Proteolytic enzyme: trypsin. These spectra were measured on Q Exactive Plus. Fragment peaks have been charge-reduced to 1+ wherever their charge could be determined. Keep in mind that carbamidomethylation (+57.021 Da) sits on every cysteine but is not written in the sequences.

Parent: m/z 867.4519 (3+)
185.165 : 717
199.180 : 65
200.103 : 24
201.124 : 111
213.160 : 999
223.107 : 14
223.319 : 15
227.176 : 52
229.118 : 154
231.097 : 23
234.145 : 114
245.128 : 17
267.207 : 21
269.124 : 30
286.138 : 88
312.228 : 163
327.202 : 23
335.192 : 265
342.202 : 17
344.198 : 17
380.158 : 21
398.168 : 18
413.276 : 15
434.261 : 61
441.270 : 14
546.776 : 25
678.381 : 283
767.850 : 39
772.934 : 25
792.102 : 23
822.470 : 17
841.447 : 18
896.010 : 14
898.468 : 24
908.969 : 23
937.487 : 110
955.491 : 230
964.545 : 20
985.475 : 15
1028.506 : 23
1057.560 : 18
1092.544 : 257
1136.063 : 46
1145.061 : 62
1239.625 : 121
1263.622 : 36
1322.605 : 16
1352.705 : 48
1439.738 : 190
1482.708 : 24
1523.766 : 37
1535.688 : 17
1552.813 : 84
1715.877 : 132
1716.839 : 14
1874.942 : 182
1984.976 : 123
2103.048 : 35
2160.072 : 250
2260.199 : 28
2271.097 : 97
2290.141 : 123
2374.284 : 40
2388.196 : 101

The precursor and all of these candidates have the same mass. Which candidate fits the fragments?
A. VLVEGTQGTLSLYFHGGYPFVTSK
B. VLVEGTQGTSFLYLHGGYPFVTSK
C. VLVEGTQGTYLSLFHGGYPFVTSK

Option: C; peptide: VLVEGTQGTYLSLFHGGYPFVTSK. Matched fragment ions of the b and y series: 20 for A, 19 for B and 23 for C.

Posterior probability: 0.99
Explained peaks:
* 185.17 = a2
* 201.12 = internal LS
* 213.16 = b2
* 229.12 = internal VE
* 234.15 = y2
* 245.13 = internal PF
* 286.14 = internal VEG
* 312.23 = b3
* 335.19 = y3
* 342.20 = internal LVE
* 344.20 = internal PFV
* 413.28 = a4
* 434.26 = y4
* 441.27 = b4
* 546.78 = y10^2+
* 678.38 = y6
* 841.45 = y7
* 898.47 = y8
* 908.97 = y16^2+
* 937.49 = y17^2+
* 955.49 = y9
* 1092.54 = y10
* 1136.06 = y21-H2O^2+
* 1145.06 = y21^2+
* 1239.63 = y11
* 1352.71 = y12
* 1439.74 = y13
* 1552.81 = y14
* 1715.88 = y15
* 1984.98 = y18-NH3
* 2103.05 = y19
* 2160.07 = y20
* 2271.10 = y21-H2O
* 2388.20 = y22